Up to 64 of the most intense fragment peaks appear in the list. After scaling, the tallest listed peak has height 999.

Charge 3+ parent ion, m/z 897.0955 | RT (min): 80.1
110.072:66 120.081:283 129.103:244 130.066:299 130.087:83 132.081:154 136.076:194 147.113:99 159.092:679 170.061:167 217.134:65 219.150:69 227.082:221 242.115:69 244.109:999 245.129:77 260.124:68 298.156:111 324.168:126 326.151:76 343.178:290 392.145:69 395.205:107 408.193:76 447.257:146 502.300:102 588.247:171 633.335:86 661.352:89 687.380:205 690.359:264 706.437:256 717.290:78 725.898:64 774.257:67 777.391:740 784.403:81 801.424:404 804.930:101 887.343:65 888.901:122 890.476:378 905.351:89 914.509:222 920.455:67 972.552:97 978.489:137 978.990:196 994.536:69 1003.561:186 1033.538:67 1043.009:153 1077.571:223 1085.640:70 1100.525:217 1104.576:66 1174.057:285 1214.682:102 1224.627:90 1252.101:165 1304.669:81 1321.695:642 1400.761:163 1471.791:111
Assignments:
mz,ion
120.08,immonium F
129.10,y(1)-H2O
130.09,y(1)-NH3
136.08,immonium Y
147.11,y(1)
159.09,immonium W
217.13,PF-CO internal
244.11,b(2)
245.13,PF internal
343.18,b(3)
392.15,FDE internal
408.19,PFY internal
502.30,y(4)
661.35,y(11) 2+
687.38,y(6)
784.40,y(7)-NH3
801.42,y(7)
914.51,y(8)
978.49,y(16) 2+
978.99,y(16) 2+ M+1
1043.01,y(17) 2+
1077.57,y(9)
1100.53,y(18) 2+
1174.06,y(19) 2+
1252.10,y(21) 2+
1304.67,y(11)-NH3
1321.70,y(11)
Match: WGVFDEYNNDKPFYINGQNQIK
Conf.: 0.99
Mods: none; Bond coverage: 13 of 21; Protein's organism: Homo sapiens; Neutral mass: 2688.265 Da; Order not shown by the fragments: Y7-K11, P12-F13, G17-Q18, N19-I21
Likely also present: SVHAWEISDQLLQIR, charge 2, m/z 897.98; its peaks: b(3) 324.17, b(4) 395.21, y(8) 972.55, y(9) 1085.64, y(10) 1214.68, y(11) 1400.76, y(12) 1471.79

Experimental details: The specimen is from Homo sapiens. Conditions of this sample: material: bladder tissue; method: LC-MS/MS, Q Exactive HF. Digested with trypsin. Ion dissociation was performed by HCD.